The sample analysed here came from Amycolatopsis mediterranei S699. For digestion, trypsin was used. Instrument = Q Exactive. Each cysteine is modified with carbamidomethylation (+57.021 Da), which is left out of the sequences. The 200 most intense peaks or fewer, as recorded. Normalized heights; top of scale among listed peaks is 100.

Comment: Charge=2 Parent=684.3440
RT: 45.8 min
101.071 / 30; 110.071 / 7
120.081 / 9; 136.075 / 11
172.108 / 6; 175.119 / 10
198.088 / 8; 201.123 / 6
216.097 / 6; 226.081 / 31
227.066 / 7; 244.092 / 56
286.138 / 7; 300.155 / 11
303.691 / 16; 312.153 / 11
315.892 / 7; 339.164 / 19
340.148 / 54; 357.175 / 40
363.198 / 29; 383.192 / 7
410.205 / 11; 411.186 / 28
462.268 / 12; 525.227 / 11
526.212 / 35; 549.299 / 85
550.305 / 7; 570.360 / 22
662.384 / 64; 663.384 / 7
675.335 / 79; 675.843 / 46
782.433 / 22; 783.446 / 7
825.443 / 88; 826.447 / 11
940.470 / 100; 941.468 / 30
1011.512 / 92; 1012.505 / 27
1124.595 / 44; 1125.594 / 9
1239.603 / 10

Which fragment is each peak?
101.071,a1
136.075,immonium Y
175.119,y1
201.123,int(LS)
216.097,a2
226.081,b2-H2O
227.066,b2-NH3
244.092,b2
300.155,int(DLA)
339.164,b3-H2O
340.148,b3-NH3
357.175,b3
363.198,y3
410.205,b4-H2O
411.186,b4-NH3
462.268,y4
525.227,b5-H2O
526.212,b5-NH3
549.299,y5
550.305,y5 M+1
662.384,y6
663.384,y6 M+1
675.335,precursor-H2O++
675.843,precursor-H2O++ M+1
825.443,y7
826.447,y7 M+1
940.470,y8
941.468,y8 M+1
1011.512,y9
1124.595,y10
1125.594,y10 M+1
1239.603,y11

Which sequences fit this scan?
QDLADYLSVSTR
Estimated probability: 99%
Other candidates: none